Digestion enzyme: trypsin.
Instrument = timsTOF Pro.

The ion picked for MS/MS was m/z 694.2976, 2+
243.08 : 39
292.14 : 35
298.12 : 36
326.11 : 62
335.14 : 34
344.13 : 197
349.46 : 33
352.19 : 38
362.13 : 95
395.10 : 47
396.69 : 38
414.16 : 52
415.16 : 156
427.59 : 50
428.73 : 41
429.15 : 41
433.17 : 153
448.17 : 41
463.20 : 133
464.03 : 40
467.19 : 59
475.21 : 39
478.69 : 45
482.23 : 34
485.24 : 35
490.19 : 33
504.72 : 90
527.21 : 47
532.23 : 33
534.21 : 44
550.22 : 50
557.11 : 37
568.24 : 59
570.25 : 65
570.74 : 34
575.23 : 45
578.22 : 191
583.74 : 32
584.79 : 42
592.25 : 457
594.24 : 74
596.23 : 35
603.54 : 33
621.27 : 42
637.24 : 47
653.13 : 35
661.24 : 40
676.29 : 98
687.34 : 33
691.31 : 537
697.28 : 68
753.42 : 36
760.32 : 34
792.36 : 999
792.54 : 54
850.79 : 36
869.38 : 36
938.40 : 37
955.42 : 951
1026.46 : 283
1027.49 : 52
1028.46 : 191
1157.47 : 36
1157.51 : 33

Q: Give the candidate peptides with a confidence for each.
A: ETMAYTVEC[Carbamidomethyl]QR - 0.99

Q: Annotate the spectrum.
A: 792.36 [y6], 955.42 [y7], 691.31 [y5], 592.25 [y4], 1026.46 [y8], 344.13 [b3-H2O], 578.22 [b5-H2O], 415.16 [b4-H2O], 433.17 [b4], 463.20 [y3], 362.13 [b3], 504.72 [y8-H2O++], 697.28 [b6], 570.25 [y9-H2O++], 467.19 [int TMAY], 568.24 [a5], 621.27 [y10-NH3++], 396.69 [y6++], 938.40 [y7-NH3], 596.23 [b5], 570.74 [y9-NH3++]